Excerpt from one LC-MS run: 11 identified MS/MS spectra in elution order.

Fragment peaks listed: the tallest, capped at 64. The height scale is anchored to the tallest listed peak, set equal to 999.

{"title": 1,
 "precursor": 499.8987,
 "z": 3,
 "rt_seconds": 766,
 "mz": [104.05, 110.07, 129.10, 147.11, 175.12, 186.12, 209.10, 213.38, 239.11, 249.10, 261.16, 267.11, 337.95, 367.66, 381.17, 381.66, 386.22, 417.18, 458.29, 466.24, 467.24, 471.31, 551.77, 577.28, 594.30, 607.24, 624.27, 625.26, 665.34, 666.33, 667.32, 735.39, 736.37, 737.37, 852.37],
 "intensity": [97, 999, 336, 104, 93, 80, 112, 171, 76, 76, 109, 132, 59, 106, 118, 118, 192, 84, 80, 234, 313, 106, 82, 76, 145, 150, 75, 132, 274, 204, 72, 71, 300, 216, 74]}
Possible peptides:
1. HEQ[+0.9840]GATHAAQGYAR (confident, 98%)
Formula: C62H92N22O22
Calculated monoisotopic mass: 1496.6757 Da
Residues the ladder does not order: H1-E2, G4-T6, G11-A13
Labelled peaks: 110.07 [imm. H], 175.12 [y1], 209.10 [int. HA], 239.11 [a2], 249.10 [b2-H2O], 267.11 [b2], 381.66 [b7++], 417.18 [b8++], 466.24 [y4], 551.77 [y11++], 577.28 [y5-NH3], 594.30 [y5], 607.24 [b6-H2O], 625.26 [b6], 665.34 [y6], 736.37 [y7]

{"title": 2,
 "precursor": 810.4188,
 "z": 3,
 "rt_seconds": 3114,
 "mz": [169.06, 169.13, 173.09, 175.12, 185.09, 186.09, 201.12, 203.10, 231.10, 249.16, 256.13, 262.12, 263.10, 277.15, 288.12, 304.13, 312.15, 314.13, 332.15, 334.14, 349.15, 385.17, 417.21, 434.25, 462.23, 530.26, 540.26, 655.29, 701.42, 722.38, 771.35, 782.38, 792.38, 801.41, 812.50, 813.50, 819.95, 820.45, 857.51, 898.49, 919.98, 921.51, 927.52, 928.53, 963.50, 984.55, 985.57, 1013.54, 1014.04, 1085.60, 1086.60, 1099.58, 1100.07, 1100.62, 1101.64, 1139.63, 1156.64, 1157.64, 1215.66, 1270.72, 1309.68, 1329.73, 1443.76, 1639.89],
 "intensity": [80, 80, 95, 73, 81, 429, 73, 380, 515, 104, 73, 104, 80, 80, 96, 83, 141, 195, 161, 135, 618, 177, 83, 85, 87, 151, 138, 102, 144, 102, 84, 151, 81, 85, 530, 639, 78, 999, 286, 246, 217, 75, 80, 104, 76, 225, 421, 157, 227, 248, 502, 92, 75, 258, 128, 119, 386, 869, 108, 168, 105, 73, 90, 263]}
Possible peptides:
1. TETATEGVPVDLDN[+0.9840]KGVGPITSVK picked at isotope +1 (probable, 90%)
Formula: C104H174N26O40
Calculated monoisotopic mass: 2427.2381 Da
Residues the ladder does not order: T1-E2, T5-E6, G7-V8, P9-V10, D11-L12, N14-K15, G16-V17, G18-K24
Labelled peaks: 203.10 [a2], 231.10 [b2], 288.12 [int. TEG], 312.15 [int. PVD], 314.13 [b3-H2O], 332.15 [b3], 385.17 [b4-H2O], 540.26 [int. PVDLD], 655.29 [int. PVDLDN[+0.9840]], 701.42 [y7], 722.38 [y14++], 771.35 [b8-H2O], 820.45 [y16++], 857.51 [y9], 898.49 [y18++], 1013.54 [y20++], 1014.04 [y20++ 13C], 1099.58 [y22++], 1100.62 [y11], 1215.66 [y12], 1443.76 [y14], 1639.89 [y16]

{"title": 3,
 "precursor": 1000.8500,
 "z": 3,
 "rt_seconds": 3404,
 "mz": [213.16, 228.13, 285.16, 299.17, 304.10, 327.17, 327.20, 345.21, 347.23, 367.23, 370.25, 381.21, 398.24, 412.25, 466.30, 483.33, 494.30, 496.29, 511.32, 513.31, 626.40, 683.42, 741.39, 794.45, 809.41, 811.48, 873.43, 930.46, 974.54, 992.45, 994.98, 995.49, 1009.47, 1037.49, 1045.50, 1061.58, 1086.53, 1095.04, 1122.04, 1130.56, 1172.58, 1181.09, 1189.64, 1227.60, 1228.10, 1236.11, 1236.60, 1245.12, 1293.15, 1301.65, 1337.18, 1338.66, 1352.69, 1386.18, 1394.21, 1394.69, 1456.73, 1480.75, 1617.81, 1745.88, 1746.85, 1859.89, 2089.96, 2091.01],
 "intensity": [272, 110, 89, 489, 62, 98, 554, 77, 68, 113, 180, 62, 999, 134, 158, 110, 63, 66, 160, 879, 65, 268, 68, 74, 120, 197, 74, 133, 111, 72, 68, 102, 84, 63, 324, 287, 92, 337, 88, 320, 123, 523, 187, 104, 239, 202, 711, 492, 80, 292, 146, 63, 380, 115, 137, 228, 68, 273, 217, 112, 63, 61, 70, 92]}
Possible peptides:
1. VLNAIQTAVTENGAHQYQSYQGLPQLR picked at isotope +1 (confident, 99%)
Formula: C131H207N39O42
Calculated monoisotopic mass: 2998.5261 Da
Residues the ladder does not order: V1-L2, G13-A14, P24-R27
Labelled peaks: 213.16 [b2], 228.13 [int. LN], 299.17 [int. LNA], 327.20 [b3], 370.25 [a4], 381.21 [b4-NH3], 398.24 [b4], 412.25 [int. LNAI], 483.33 [a5], 494.30 [b5-NH3], 496.29 [y4-NH3], 511.32 [b5], 513.31 [y4], 626.40 [y5], 683.42 [y6], 794.45 [b8-NH3], 809.41 [y13++], 811.48 [b8], 873.43 [y15++], 930.46 [y16++], 974.54 [y8], 994.98 [y17++], 995.49 [y17++ 13C], 1045.50 [y18++], 1061.58 [y9], 1086.53 [b20-NH3++], 1095.04 [b20++], 1122.04 [y20-NH3++], 1130.56 [y20++], 1172.58 [y21-NH3++], 1181.09 [y21++], 1189.64 [y10], 1236.11 [y22-H2O++], 1236.60 [y22-NH3++], 1245.12 [y22++], 1293.15 [y23-NH3++], 1301.65 [y23++], 1337.18 [y24++], 1352.69 [y11], 1394.21 [y25++], 1480.75 [y12], 1617.81 [y13], 1745.88 [y15], 1859.89 [y16]

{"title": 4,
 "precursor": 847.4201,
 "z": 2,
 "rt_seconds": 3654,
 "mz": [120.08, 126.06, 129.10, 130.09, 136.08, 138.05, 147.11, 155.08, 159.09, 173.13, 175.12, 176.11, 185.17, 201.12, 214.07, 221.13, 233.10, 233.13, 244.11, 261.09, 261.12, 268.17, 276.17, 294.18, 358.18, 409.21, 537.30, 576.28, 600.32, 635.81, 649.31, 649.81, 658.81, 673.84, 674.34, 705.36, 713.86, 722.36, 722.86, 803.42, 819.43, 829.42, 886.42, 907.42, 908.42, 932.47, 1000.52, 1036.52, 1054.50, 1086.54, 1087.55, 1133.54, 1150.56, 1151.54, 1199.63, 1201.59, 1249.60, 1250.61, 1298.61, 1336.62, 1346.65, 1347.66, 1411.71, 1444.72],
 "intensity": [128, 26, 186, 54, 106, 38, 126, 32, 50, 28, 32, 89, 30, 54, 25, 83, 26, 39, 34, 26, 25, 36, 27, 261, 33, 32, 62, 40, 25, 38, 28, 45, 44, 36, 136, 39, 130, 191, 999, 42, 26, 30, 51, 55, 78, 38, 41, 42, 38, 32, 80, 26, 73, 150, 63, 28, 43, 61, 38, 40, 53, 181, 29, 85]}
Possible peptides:
1. FTPPYSLFSDKDFK picked at isotope +2 (confident, 99%)
Formula: C82H114N16O23
Calculated monoisotopic mass: 1690.8243 Da
Residues the ladder does not order: F1-T2, S6-L7, F8-D10
Labelled peaks: 120.08 [imm. F], 129.10 [y1-H2O], 130.09 [y1-NH3], 136.08 [imm. Y], 147.11 [y1], 221.13 [a2], 276.17 [y2-H2O], 294.18 [y2], 358.18 [int. PPY], 409.21 [y3], 537.30 [y4], 673.84 [y11++], 674.34 [y11++ 13C], 705.36 [int. PPYSLF], 713.86 [y12-NH3++], 722.36 [y12++], 722.86 [y12++ 13C], 886.42 [y7], 1086.54 [y9], 1087.55 [y9 13C], 1249.60 [y10], 1346.65 [y11], 1347.66 [y11 13C]

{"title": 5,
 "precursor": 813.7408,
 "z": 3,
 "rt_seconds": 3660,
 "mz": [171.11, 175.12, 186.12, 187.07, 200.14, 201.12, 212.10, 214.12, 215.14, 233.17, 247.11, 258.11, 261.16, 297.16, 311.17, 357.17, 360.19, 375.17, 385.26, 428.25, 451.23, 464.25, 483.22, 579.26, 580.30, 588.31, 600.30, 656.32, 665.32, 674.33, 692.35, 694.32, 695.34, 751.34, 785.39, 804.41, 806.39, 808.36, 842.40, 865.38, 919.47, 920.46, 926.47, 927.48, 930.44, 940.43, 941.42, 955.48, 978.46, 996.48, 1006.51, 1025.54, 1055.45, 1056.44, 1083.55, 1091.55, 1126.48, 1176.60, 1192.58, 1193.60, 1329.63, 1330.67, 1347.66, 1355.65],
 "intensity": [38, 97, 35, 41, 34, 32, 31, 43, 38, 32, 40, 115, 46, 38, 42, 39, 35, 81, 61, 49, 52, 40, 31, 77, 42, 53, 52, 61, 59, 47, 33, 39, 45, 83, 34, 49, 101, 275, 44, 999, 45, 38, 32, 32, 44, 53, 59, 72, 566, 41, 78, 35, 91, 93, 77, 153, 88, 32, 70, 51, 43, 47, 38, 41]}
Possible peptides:
1. ADKIGDANGIQYTILGGGNEFER picked at isotope +1 (confident, 99%)
Formula: C105H164N30O37
Calculated monoisotopic mass: 2437.1874 Da
Residues the ladder does not order: A1-D2, K3-I4, G5-D6, A7-N8, N19-E20, F21-E22
Labelled peaks: 171.11 [int. IG], 175.12 [y1], 187.07 [b2], 215.14 [int. TI], 297.16 [b3-H2O], 357.17 [int. IGDA], 428.25 [b4], 451.23 [y3], 600.30 [b6], 665.32 [b13-H2O++], 674.33 [b13++], 694.32 [y5], 751.34 [y6], 785.39 [b8], 808.36 [y7], 842.40 [b9], 865.38 [y8], 927.48 [a10], 955.48 [b10], 978.46 [y9], 1083.55 [b11], 1091.55 [y10], 1192.58 [y11], 1329.63 [b13-H2O], 1347.66 [b13], 1355.65 [y12]

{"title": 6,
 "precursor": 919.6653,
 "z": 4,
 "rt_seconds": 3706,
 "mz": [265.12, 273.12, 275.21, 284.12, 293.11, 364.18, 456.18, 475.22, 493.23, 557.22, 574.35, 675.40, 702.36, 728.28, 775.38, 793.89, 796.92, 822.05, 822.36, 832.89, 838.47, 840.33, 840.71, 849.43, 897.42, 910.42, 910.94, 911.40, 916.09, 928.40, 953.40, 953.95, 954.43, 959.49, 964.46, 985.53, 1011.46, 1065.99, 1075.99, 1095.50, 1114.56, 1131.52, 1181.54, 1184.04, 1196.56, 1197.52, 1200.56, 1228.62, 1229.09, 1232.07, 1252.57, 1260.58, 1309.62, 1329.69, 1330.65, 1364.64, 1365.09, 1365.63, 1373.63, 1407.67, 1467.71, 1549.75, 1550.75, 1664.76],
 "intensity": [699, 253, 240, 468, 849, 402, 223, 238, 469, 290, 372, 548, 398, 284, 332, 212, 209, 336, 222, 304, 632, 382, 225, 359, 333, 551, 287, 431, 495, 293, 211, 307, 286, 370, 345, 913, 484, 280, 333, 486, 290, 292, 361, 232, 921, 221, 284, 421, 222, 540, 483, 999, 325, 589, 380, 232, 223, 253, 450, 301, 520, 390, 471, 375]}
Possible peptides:
1. SIYEYTGNPEGPSQEDLEN[+0.9840]GYTNEFYTGEIKK picked at isotope +2 (probable, 90%)
Formula: C162H233N37O61
Calculated monoisotopic mass: 3672.6268 Da
Residues the ladder does not order: S1-Y3, Y5-N8, P9-E10, P12-Q14, G20-Y21, G28-I30
Labelled peaks: 265.12 [int. YT], 273.12 [int. TGN], 275.21 [y2], 284.12 [int. PEG], 293.11 [int. YE], 364.18 [b3], 456.18 [int. YEY], 475.22 [b4-H2O], 493.23 [b4], 557.22 [int. YEYT], 574.35 [y5], 675.40 [y6], 775.38 [y13++], 832.89 [y14++], 838.47 [y7], 840.71 [y22+++], 897.42 [y15++], 916.09 [y24+++], 928.40 [b8], 953.95 [y16++], 985.53 [y8], 1011.46 [y17++], 1075.99 [y18++], 1114.56 [y9], 1131.52 [y19-NH3++], 1228.62 [y10], 1232.07 [y21++], 1260.58 [y22++], 1329.69 [y11], 1364.64 [y24-H2O++], 1365.09 [y24-NH3++], 1373.63 [y24++], 1549.75 [y13], 1550.75 [y13 13C], 1664.76 [y14]

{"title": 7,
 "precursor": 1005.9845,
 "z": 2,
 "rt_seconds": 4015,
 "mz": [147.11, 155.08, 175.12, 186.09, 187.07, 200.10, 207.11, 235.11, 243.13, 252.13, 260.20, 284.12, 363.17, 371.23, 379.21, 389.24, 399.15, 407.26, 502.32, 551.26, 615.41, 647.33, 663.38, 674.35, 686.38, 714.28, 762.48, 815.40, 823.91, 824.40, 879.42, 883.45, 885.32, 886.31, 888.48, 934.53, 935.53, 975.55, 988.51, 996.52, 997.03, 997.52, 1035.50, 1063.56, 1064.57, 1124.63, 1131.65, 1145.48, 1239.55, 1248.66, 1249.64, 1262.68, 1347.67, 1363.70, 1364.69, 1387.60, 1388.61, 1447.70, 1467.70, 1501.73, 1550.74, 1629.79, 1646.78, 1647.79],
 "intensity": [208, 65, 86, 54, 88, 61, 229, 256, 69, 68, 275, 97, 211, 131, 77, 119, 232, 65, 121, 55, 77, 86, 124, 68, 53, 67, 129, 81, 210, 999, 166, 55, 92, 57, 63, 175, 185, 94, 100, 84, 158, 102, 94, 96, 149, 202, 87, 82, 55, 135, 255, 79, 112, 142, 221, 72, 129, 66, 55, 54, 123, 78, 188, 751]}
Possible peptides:
1. YAQPGEDGQEGDFLLELK picked at isotope +2 (probable, 95%)
Formula: C89H133N21O32
Calculated monoisotopic mass: 2007.9426 Da
Residues the ladder does not order: Y1-A2, P4-E6, G8-Q9, G11-D12
Labelled peaks: 147.11 [y1], 207.11 [a2], 235.11 [b2], 260.20 [y2], 284.12 [int. PGE], 363.17 [b3], 371.23 [y3-H2O], 389.24 [y3], 399.15 [int. PGED], 502.32 [y4], 615.41 [y5], 762.48 [y6], 815.40 [y15-NH3++], 823.91 [y15++], 879.42 [y16-NH3++], 934.53 [y8], 935.53 [y8 13C], 1063.56 [y9], 1064.57 [y9 13C], 1248.66 [y11], 1363.70 [y12], 1629.79 [y15-NH3], 1646.78 [y15], 1647.79 [y15 13C]

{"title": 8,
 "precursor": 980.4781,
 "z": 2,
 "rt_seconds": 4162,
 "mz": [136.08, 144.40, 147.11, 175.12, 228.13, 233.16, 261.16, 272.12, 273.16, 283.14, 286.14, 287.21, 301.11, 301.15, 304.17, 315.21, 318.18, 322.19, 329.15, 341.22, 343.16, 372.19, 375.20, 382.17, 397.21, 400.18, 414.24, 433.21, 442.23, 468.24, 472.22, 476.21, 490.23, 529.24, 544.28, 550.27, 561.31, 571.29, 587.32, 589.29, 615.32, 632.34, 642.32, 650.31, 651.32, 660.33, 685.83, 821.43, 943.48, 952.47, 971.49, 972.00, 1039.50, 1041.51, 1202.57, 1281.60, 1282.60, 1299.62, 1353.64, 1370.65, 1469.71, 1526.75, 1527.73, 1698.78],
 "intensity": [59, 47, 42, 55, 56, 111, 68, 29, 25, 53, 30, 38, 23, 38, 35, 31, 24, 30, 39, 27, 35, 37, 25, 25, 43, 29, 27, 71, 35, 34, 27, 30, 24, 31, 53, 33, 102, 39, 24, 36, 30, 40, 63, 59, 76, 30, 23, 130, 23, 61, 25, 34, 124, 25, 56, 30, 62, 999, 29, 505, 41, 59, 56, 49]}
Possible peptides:
1. FLGN[+0.9840]GVAPYSMGLTNNFR picked at isotope +1 (probable, 90%)
Formula: C88H131N23O26S
Calculated monoisotopic mass: 1957.9356 Da
Residues the ladder does not order: F1-L2, G12-L13
Labelled peaks: 136.08 [imm. Y], 175.12 [y1], 228.13 [int. GVA], 233.16 [a2], 261.16 [b2], 272.12 [int. N[+0.9840]GV], 286.14 [int. LGN[+0.9840]], 318.18 [b3], 322.19 [y2], 329.15 [int. GN[+0.9840]GV], 343.16 [int. LGN[+0.9840]G], 433.21 [b4], 472.22 [b5-H2O], 490.23 [b5], 550.27 [y4], 571.29 [b6-H2O], 589.29 [b6], 632.34 [a7], 642.32 [b7-H2O], 650.31 [y11++], 651.32 [y5], 660.33 [b7], 685.83 [y12++], 821.43 [y7], 952.47 [y8], 1039.50 [y9], 1202.57 [y10], 1281.60 [y11-H2O], 1282.60 [y11-NH3], 1299.62 [y11], 1353.64 [y12-NH3], 1370.65 [y12], 1469.71 [y13], 1526.75 [y14], 1698.78 [y16]

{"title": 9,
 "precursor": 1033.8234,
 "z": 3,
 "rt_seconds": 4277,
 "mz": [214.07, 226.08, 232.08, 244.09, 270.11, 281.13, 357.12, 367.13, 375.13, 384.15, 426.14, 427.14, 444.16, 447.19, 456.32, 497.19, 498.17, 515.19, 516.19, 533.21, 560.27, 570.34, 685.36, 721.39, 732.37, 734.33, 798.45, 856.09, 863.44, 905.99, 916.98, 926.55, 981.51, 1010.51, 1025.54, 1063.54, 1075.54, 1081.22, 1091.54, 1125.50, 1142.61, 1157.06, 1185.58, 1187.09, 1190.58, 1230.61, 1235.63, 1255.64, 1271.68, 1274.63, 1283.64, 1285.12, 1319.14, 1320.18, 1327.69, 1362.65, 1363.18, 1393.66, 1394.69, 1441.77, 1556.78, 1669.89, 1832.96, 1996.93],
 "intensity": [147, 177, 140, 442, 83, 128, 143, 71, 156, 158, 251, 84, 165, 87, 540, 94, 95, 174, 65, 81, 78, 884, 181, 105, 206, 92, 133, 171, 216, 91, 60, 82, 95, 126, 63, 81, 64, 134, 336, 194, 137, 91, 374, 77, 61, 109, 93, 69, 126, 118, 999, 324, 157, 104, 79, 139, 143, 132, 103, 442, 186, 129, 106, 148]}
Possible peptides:
1. ENMSAPVGMGYEYLDGLESEKIDGPAGLR picked at isotope +1 (confident, 99%)
Formula: C133H208N34O47S2
Calculated monoisotopic mass: 3097.4373 Da
Residues the ladder does not order: E1-N2, P6-V7, G10-Y11, G16-L17, S19-E20, G24-R29
Labelled peaks: 226.08 [b2-H2O], 244.09 [b2], 270.11 [int. DGP], 357.12 [b3-H2O], 375.13 [b3], 444.16 [b4-H2O], 515.19 [b5-H2O], 533.21 [b5], 570.34 [y6], 685.36 [y7], 721.39 [y14++], 798.45 [y8], 916.98 [y17++], 926.55 [y9], 981.51 [y18++], 1091.54 [y20++], 1142.61 [y11], 1157.06 [y21++], 1185.58 [y22++], 1271.68 [y12], 1274.63 [y24-H2O++], 1283.64 [y24++], 1319.14 [y25++], 1362.65 [y26++], 1441.77 [y14], 1556.78 [y15], 1669.89 [y16], 1832.96 [y17]

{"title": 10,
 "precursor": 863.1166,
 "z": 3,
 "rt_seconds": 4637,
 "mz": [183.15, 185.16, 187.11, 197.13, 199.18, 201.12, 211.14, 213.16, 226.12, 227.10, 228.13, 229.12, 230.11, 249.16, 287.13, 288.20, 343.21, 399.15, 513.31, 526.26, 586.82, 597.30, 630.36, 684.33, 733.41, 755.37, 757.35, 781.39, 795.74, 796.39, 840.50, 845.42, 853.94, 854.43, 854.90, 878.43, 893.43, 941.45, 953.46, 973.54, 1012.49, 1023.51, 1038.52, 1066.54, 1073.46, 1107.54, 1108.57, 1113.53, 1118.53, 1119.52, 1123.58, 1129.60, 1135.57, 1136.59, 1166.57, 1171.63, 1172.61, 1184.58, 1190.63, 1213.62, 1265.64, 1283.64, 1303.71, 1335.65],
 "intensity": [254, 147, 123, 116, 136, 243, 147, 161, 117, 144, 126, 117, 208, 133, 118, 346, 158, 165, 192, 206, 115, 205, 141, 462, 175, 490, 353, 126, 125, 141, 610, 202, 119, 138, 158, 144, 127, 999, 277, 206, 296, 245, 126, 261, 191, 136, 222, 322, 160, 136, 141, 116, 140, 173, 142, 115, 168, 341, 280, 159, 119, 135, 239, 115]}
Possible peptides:
1. KSILSSGLSTSELVATAWASASTYR picked at isotope +1 (probable, 90%)
Formula: C113H184N30O39
Calculated monoisotopic mass: 2585.3337 Da
Residues the ladder does not order: K1-E12, S22-R25
Labelled peaks: 230.11 [int. ASA], 526.26 [y4], 586.82 [b12-H2O++], 597.30 [y5], 684.33 [y6], 755.37 [y7], 941.45 [y8], 1012.49 [y9], 1113.53 [y10], 1166.57 [y11-H2O], 1172.61 [b12-H2O], 1184.58 [y11], 1190.63 [b12], 1265.64 [y12-H2O], 1283.64 [y12], 1303.71 [b13]

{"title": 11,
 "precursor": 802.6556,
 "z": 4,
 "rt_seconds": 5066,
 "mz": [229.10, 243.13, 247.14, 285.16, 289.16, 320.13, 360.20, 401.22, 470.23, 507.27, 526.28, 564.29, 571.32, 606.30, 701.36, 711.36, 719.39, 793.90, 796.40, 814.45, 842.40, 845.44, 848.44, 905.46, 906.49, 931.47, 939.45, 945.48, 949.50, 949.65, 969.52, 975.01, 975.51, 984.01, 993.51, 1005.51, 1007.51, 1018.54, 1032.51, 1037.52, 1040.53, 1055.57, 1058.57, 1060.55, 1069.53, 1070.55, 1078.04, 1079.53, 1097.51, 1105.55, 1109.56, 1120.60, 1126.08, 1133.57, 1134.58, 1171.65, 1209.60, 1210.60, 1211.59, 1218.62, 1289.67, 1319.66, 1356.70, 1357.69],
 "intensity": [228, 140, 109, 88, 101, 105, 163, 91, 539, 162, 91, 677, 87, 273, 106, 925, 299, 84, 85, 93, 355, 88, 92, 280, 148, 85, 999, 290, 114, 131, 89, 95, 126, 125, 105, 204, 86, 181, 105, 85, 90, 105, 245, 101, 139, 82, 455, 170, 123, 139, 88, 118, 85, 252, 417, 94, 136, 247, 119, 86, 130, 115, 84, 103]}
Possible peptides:
1. KLSWADLMILTGNVAHESMGLPMFGFAGGR picked at isotope +1 (confident, 99%)
Formula: C144H224N38O39S3
Calculated monoisotopic mass: 3205.5875 Da
Residues the ladder does not order: K1-D6, T11-S18, G28-R30
Labelled peaks: 229.10 [int. PM], 285.16 [b5-NH3++], 289.16 [y3], 360.20 [y4], 470.23 [y9++], 507.27 [y5], 564.29 [y6], 701.36 [b6], 711.36 [y7], 814.45 [b7], 842.40 [y8], 939.45 [y9], 945.48 [b8], 984.01 [b18++], 1040.53 [b19-H2O++], 1058.57 [b9], 1069.53 [b20-NH3++], 1078.04 [b20++], 1109.56 [y11], 1126.08 [b21-NH3++], 1134.58 [b21++], 1171.65 [b10]

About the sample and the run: The sample derives from Maribacter sp. MAR_2009_72. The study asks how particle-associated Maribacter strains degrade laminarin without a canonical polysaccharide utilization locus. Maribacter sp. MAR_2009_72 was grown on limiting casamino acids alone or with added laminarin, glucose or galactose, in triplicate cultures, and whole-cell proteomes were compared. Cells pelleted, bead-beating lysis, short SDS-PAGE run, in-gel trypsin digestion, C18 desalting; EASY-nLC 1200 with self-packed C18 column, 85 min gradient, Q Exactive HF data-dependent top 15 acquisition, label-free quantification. Recorded for this sample: strain: MAR_2009_72 (DSM 29384); material: cells; medium: HaHa_100V with 0.3 g/L casamino acids; treatment: galactose; dose: 2 g/L; time: harvest at OD600 0.25. The digest was prepared with trypsin. Peptides were fragmented with HCD and the spectra were recorded on Q Exactive HF.